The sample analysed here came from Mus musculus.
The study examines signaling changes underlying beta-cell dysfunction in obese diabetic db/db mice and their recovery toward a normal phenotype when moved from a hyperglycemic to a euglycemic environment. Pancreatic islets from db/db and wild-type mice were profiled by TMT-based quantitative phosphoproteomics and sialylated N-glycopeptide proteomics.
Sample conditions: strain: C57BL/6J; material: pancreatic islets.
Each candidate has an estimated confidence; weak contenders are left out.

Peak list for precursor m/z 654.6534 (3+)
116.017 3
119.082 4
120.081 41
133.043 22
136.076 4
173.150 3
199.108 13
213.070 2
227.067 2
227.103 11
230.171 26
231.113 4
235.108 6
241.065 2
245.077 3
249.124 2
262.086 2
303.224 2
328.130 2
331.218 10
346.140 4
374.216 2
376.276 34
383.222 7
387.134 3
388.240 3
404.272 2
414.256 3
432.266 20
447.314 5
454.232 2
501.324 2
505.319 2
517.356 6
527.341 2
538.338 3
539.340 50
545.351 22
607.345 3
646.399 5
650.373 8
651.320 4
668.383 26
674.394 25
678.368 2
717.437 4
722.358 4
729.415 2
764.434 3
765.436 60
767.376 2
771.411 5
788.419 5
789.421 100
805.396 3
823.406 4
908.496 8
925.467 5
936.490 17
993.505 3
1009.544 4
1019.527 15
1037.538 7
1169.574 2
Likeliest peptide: no confident match